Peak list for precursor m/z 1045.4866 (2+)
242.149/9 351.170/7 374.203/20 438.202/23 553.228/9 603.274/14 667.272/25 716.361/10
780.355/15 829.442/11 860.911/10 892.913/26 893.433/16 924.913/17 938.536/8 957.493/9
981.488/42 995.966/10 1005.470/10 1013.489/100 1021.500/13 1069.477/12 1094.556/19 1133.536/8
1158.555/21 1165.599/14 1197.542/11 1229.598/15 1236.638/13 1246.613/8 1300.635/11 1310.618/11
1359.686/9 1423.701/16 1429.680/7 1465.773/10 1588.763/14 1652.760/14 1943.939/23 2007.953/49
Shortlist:
#1 LQGTNM[Oxidation]EAAHQLINDSGM[Oxidation]K, probability 99%
Chemical formula: C84H140N26O32S2 | Monoisotopic mass: 2088.9568 Da | Precursor error: +0.9 ppm | Precursor neutral mass: 2088.959 Da
Fragment annotation:
- parent-CH4SO++, 1013.489
- y17-CH4SO++, 892.913
- y6, 667.272
- y4, 438.202
- y10, 1158.555
- y4-CH4SO, 374.203
- y10-CH4SO, 1094.556
- y17++, 924.913
- b13, 1423.701
- y8, 893.433
- y11, 1229.598
- y7, 780.355
- b15, 1652.760
- b15-CH4SO, 1588.763
- y6-CH4SO, 603.274
- y11-CH4SO, 1165.599
- y9, 1021.500
- y12-CH4SO, 1236.638
- b10, 1069.477
- b11, 1197.542
- y8-CH4SO, 829.442
- b12, 1310.618
- y12, 1300.635
- y7-CH4SO, 716.361
- b10-CH4SO, 1005.470
- b2, 242.149
- y5, 553.228
- b12-CH4SO, 1246.613
- b11-CH4SO, 1133.536
- y3, 351.170
- y13, 1429.680

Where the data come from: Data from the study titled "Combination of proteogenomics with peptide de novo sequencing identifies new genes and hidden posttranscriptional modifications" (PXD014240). Material from Sordaria macrospora was analysed. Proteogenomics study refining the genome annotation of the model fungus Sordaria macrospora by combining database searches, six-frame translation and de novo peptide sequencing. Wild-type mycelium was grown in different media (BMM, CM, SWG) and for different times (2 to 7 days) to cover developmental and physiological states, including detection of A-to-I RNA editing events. Sample details: strain: R19027 (wild type); genotype: wild type; genome: PRJNA391581; material: mycelium; time: 7 days; medium: BMM liquid medium; method: trypsin digestion, pH 8. Digestion of the proteins employed trypsin.